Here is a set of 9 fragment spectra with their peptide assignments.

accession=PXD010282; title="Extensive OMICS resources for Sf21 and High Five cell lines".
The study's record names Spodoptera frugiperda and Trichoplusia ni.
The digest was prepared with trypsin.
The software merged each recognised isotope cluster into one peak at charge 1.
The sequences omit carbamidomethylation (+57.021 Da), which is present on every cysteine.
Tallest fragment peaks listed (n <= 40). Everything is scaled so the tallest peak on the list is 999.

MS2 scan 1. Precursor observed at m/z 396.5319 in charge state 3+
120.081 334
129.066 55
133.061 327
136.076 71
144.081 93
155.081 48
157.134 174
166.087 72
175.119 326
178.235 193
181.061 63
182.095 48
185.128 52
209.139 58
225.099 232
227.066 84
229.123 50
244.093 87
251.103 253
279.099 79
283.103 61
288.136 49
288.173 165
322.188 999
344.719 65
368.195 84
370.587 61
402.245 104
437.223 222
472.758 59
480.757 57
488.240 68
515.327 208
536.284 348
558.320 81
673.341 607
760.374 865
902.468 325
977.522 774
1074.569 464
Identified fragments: 120.081 is imm F | 157.134 is AL-CO internal | 175.119 is y1+ | 185.128 is AL internal | 225.099 is SH internal | 227.066 is b2-NH3+ | 244.093 is b2+ | 322.188 is y2+ | 536.284 is y4+ | 673.341 is y5+ | 760.374 is y6+
Candidate peptides:
1. DQALSHVDFR, 99%
Monoisotopic mass: 1186.5731 Da

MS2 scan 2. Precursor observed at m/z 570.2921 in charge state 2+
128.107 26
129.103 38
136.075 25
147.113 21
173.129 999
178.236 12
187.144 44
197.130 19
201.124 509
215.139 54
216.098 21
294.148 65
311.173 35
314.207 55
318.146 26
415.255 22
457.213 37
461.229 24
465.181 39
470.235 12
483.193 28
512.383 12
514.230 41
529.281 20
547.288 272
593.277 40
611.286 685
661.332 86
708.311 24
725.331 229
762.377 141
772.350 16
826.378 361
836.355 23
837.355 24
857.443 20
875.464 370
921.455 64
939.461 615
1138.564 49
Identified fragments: 129.103 is y1-H2O+ | 136.075 is imm Y | 147.113 is y1+ | 173.129 is a2+ | 187.144 is LT-CO internal | 197.130 is LT-H2O internal | 201.124 is b2+ | 215.139 is LT internal | 216.098 is TN internal | 294.148 is y2+ | 314.207 is b3+ | 318.146 is PGY internal | 415.255 is b4+ | 457.213 is y3+ | 461.229 is y8-H2O++ | 465.181 is PGYM[Oxidation] internal | 470.235 is y8++ | 514.230 is y4+ | 547.288 is y5-CH4SO+ | 611.286 is y5+ | 661.332 is y6-CH4SO+ | 725.331 is y6+ | 762.377 is y7-CH4SO+ | 826.378 is y7+ | 875.464 is y8-CH4SO+ | 921.455 is y8-H2O+ | 939.461 is y8+
Candidate peptides:
1. TVLTNPGYM[Oxidation]K, 99%
Monoisotopic mass: 1138.5692 Da

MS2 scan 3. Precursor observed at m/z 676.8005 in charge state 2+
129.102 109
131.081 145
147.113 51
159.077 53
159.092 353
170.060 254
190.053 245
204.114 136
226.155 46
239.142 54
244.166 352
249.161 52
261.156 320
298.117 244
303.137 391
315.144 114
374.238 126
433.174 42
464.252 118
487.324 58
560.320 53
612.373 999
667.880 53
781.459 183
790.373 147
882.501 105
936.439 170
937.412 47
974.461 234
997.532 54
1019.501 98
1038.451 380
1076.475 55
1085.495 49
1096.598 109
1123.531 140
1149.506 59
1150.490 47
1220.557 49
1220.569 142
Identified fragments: 129.102 is y1-H2O+ | 147.113 is y1+ | 159.092 is imm W | 226.155 is y2-H2O+ | 244.166 is y2+ | 298.117 is b2-NH3+ | 315.144 is b2+ | 433.174 is PDGY internal | 464.252 is y4+ | 790.373 is y7+ | 937.412 is y8+ | 974.461 is y9-CH4SO+ | 1038.451 is y9+ | 1149.506 is y10-NH3+
Candidate peptides:
1. WQTM[Oxidation]NPDGYPK, 99%
Monoisotopic mass: 1351.5867 Da

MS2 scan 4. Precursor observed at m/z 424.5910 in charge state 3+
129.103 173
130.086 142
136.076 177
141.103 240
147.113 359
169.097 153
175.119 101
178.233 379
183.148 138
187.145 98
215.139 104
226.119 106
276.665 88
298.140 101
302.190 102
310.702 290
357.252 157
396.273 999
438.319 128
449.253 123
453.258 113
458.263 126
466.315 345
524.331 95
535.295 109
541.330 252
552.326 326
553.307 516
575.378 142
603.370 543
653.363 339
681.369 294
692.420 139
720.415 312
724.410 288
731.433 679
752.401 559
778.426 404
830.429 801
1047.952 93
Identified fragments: 129.103 is y1-H2O+ | 130.086 is y1-NH3+ | 147.113 is y1+ | 302.190 is b5++ | 357.252 is y3+ | 438.319 is a4+ | 449.253 is b8-H2O++ | 458.263 is b8++ | 466.315 is b4+ | 541.330 is y5+ | 575.378 is a5+ | 603.370 is b5+ | 731.433 is b6+
Candidate peptides:
1. RPVIHQPSPIK, 99%
Monoisotopic mass: 1270.7510 Da

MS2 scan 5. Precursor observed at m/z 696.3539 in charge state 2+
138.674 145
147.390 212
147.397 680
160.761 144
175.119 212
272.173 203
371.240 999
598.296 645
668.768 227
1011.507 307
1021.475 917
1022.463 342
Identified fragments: 175.119 is y1+ | 272.173 is y2+ | 371.240 is y3+ | 1011.507 is y9+ | 1021.475 is b9+
Candidate peptides:
1. SHRPDAELDVPR, 90%
Monoisotopic mass: 1390.6953 Da

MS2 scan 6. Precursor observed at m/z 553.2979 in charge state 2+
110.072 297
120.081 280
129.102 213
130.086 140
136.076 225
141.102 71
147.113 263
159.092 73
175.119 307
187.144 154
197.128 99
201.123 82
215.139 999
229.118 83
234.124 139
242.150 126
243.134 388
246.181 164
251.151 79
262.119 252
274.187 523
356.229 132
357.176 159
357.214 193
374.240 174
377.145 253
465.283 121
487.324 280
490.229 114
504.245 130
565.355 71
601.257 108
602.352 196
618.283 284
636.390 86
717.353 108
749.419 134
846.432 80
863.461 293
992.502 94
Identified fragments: 120.081 is imm F | 129.102 is y1-H2O+ | 130.086 is y1-NH3+ | 147.113 is y1+ | 201.123 is DI-CO internal | 215.139 is a2+ | 229.118 is DI internal | 234.124 is NF-CO internal | 242.150 is IQ internal | 243.134 is b2+ | 246.181 is y2+ | 262.119 is NF internal | 356.229 is y3-H2O+ | 357.176 is b3+ | 357.214 is y3-NH3+ | 374.240 is y3+ | 377.145 is NFD internal | 487.324 is y4+ | 490.229 is NFDI internal | 504.245 is b4+ | 601.257 is b5-H2O+ | 602.352 is y5+ | 749.419 is y6+ | 846.432 is y7-NH3+ | 863.461 is y7+ | 992.502 is y8+
Candidate peptides:
1. LENFDIQVK, 99%
Monoisotopic mass: 1104.5815 Da

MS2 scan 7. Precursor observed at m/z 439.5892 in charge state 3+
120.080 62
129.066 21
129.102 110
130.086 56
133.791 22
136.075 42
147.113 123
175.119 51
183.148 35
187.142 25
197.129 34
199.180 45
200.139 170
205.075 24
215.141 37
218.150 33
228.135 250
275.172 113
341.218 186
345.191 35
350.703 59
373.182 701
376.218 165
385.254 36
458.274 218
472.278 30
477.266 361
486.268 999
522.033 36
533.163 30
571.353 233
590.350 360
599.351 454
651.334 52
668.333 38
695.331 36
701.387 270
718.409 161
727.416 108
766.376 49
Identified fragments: 129.066 is GA internal | 129.102 is y1-H2O+ | 130.086 is y1-NH3+ | 147.113 is y1+ | 200.139 is y2-H2O+ | 218.150 is y2+ | 275.172 is y3+ | 345.191 is a3+ | 350.703 is y7-H2O++ | 373.182 is b3+ | 376.218 is y4+ | 458.274 is a4+ | 477.266 is y5+ | 486.268 is b4+ | 571.353 is a5+ | 590.350 is y6+ | 599.351 is b5+ | 701.387 is y7-NH3+ | 718.409 is y7+ | 727.416 is b6+
Candidate peptides:
1. RSEIIQLTTGAK, 99%
Monoisotopic mass: 1315.7460 Da

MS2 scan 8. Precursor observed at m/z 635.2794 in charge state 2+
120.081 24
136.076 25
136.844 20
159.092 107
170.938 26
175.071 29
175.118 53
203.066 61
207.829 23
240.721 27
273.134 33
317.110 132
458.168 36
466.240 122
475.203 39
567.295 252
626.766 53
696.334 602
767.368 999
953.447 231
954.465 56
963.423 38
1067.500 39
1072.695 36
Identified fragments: 120.081 is imm F | 159.092 is imm W | 175.071 is a2+ | 175.118 is y1+ | 203.066 is b2+ | 317.110 is b3+ | 466.240 is y4+ | 567.295 is y5+ | 626.766 is prec-NH3++ | 696.334 is y6+ | 767.368 is y7+ | 953.447 is y8+ | 1067.500 is y9+
Candidate peptides:
1. SDNWAETSFGR, 99%
Monoisotopic mass: 1268.5422 Da

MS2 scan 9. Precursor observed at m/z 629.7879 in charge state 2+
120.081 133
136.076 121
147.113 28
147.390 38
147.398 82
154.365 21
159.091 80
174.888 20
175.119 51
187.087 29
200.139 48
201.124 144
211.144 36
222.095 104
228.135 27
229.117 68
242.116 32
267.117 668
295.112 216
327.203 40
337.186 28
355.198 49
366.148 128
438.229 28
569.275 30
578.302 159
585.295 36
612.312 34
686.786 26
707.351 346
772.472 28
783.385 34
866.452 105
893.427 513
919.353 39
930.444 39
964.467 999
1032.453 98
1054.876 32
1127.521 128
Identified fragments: 120.081 is imm F | 136.076 is imm Y | 159.091 is imm W | 175.119 is y1+ | 267.117 is a2+ | 295.112 is b2+ | 366.148 is b3+ | 578.302 is y5+ | 707.351 is y6+ | 893.427 is y7+ | 964.467 is y8+ | 1127.521 is y9+
Candidate peptides:
1. MYAWENAFAR, 99%
Monoisotopic mass: 1257.5601 Da